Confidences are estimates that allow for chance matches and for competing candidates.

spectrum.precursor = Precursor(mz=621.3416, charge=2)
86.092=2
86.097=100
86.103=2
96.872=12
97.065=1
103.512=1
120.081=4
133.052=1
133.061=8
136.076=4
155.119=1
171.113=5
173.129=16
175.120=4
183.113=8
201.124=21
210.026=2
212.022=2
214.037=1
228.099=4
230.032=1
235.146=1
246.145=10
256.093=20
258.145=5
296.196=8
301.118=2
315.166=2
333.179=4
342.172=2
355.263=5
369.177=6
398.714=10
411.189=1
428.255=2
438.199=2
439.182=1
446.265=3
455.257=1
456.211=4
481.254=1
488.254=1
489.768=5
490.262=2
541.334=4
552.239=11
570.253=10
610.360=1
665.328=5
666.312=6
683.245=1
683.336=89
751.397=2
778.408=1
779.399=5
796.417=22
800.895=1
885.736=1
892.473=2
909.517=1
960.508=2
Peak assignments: 133.06 = y2 +GG, 246.15 = y3 +L, 333.18 = y4 +S, 446.27 = y5 +L, 256.09 = b2 +(+26.02)-DN, 369.18 = b3 +L, 456.21 = b4 +S, 570.25 = b5 +N, 683.34 = b6 +L, 796.42 = b7 +L, 909.52 = b8 +L, 315.17 = y4-18, 428.26 = y5-18, 541.33 = y6-18, 438.20 = b4-18, 439.18 = b4-17, 552.24 = b5-18, 665.33 = b6-18, 666.31 = b6-17, 778.41 = b7-18, 779.40 = b7-17, 892.47 = b8-17, 228.10 = a2, 171.11 = internal LG, 173.13 = internal LS-28, 183.11 = internal LS-18, 201.12 = internal LS, 258.15 = internal SLG, 86.10 = imm L/I
Sequence: (+26.02)-DNLSNLLLSLGG
Est. probability: 0.55
Alternative assignments: none

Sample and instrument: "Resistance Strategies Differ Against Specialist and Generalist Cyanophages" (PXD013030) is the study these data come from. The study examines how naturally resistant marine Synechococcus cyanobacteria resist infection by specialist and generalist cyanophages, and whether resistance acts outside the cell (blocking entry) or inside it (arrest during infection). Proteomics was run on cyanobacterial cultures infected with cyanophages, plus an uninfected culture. The sample: organism: Synechococcus; treatment: cyanophage infection. The digesting enzyme was trypsin. MS instrument: Q Exactive | fragmentation: HCD.